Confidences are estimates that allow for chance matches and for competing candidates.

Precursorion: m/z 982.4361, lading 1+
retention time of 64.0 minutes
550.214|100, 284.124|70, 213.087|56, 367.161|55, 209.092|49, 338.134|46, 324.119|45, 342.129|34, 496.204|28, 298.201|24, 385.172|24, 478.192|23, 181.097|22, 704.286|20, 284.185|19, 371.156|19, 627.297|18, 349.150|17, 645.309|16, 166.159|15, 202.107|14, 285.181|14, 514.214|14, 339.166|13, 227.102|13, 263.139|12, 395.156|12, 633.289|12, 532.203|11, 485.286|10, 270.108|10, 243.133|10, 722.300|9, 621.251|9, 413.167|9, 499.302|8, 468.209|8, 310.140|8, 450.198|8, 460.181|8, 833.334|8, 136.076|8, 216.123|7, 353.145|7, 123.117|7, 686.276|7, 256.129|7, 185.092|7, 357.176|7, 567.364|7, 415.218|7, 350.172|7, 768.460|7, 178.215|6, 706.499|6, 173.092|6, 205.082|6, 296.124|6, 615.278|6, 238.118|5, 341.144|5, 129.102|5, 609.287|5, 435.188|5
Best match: [-17.0265]-QPEPDATEL, probability 0.99
PTMs: cyclisation to pyroglutamate on the N-terminus
Calculated mass: 981.4291 Da
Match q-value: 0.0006
Protein match: snRNA-activating protein complex subunit 2 (SNAPC2, Q13487)
Location: 42-50
Protein's organism: Homo sapiens
Observed mass: 981.429 Da
Stretches of unproven order: Q1-P2, E8-L9
Assigned peaks: 181.097 is a_2+ | 209.092 is b_2+ | 243.133 is y_2-H2O+ | 284.124 is PDA internal | 310.140 is a_3+ | 324.119 is EPD-H2O internal | 338.134 is b_3+ | 342.129 is EPD internal | 385.172 is PDAT internal | 413.167 is EPDA internal | 415.218 is y_4-H2O+ | 435.188 is b_4+ | 514.214 is PDATE internal | 532.203 is b_5-H2O+ | 550.214 is b_5+ | 621.251 is b_6+ | 627.297 is y_6-H2O+ | 645.309 is y_6+ | 704.286 is b_7-H2O+ | 722.300 is b_7+ | 833.334 is b_8-H2O+

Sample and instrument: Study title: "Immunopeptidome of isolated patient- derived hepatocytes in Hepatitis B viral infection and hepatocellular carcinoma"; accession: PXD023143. Sample source (organism): Homo sapiens. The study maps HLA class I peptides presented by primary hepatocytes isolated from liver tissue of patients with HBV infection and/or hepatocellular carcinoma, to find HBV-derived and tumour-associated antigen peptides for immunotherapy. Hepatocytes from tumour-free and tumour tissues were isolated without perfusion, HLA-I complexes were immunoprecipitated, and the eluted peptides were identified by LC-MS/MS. Conditions of this sample: extract: HLA-I bound peptides (immunoprecipitation). Undigested sample; no protease applied. MS/MS on Orbitrap Fusion Lumos, fragmentation by HCD.